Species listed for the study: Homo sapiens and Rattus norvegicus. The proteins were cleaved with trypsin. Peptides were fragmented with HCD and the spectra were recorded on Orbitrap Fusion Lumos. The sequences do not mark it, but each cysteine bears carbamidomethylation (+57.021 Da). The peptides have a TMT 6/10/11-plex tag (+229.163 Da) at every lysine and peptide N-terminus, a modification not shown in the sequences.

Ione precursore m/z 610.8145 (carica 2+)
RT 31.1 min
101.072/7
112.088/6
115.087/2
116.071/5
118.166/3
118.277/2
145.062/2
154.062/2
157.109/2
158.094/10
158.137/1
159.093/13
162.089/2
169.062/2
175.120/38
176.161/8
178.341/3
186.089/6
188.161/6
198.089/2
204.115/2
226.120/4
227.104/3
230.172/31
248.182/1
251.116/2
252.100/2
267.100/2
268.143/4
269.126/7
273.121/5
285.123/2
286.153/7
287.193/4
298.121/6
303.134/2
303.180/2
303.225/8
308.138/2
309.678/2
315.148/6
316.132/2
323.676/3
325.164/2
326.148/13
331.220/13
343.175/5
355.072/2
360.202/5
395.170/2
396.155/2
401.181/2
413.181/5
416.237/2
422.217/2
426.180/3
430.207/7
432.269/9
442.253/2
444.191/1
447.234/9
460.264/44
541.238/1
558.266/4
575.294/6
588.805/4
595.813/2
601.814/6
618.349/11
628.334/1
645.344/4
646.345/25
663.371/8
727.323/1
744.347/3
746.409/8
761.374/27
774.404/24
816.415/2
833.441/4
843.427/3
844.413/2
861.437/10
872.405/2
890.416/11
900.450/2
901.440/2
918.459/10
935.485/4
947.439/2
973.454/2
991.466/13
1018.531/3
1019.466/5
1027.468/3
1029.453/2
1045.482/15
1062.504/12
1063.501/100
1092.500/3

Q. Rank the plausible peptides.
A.
#1 TEWQSGQR, 0.99

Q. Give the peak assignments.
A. [(175.120, "y1"), (303.180, "y2"), (360.202, "y3"), (447.234, "y4"), (575.294, "y5"), (761.374, "y6"), (890.416, "y7"), (331.220, "b1"), (460.264, "b2"), (646.345, "b3"), (774.404, "b4"), (861.437, "b5"), (918.459, "b6"), (157.109, "y1-18"), (158.094, "y1-17"), (286.153, "y2-17"), (343.175, "y3-17"), (430.207, "y4-17"), (558.266, "y5-17"), (744.347, "y6-17"), (872.405, "y7-18"), (442.253, "b2-18"), (628.334, "b3-18"), (843.427, "b5-18"), (844.413, "b5-17"), (900.450, "b6-18"), (901.440, "b6-17"), (303.225, "a1"), (432.269, "a2"), (618.349, "a3"), (746.409, "a4"), (833.441, "a5"), (601.814, "precursor-18^2+"), (145.062, "SG internal"), (186.089, "GQ internal"), (273.121, "QSG internal"), (298.121, "EW-18 internal"), (315.148, "WQ internal"), (316.132, "EW internal"), (401.181, "QSGQ internal"), (426.180, "EWQ-18 internal"), (444.191, "EWQ internal"), (101.072, "imm Q"), (112.088, "imm R-17"), (159.093, "imm W"), (230.172, "tag ion")]

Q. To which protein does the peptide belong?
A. Apolipoprotein E (APOE, P02649, Homo sapiens), residues 36 to 43.

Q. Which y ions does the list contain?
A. y1, y2, y3, y4, y5, y6 and y7.

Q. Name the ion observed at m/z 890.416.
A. Identity of m/z 890.416: y7 - the last 7 residues (EWQSGQR), charge 1+.

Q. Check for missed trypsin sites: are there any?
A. There are none.